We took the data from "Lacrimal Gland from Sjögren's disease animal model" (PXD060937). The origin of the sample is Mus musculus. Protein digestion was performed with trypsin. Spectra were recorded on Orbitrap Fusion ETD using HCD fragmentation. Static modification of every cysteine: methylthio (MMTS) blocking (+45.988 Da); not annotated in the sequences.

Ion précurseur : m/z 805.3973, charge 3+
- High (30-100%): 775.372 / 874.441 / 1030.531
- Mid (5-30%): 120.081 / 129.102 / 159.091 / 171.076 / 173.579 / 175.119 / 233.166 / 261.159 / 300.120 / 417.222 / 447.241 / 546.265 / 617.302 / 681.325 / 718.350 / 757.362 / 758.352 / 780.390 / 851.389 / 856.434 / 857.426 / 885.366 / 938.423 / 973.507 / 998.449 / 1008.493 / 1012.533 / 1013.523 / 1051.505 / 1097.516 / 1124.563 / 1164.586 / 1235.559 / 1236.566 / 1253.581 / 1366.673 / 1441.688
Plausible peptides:
* STEPCAHLLVSSIGVVGTAEQNR: 99%
Chemical formula: C100H168N30O35S2; Monoisotopic mass: 2413.1730 Da; Precursor mass error: -1.2 ppm; Matched intensity: 66%; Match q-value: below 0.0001; Neutral mass: 2413.170 Da; Residues whose order the peaks leave open: S1-L8, S11-I13, Q21-N22
Marked peaks:
171.076  b2-H2O
175.119  y1
300.120  b3-H2O
417.222  y3
546.265  y4
617.302  y5
681.325  int PCAHLL
718.350  y6
757.362  y7-H2O
758.352  y7-NH3
775.372  y7
856.434  y8-H2O
874.441  y8
885.366  b8
973.507  y9
998.449  b9
1030.531  y10
1097.516  b10
1253.581  b12-H2O
1441.688  b14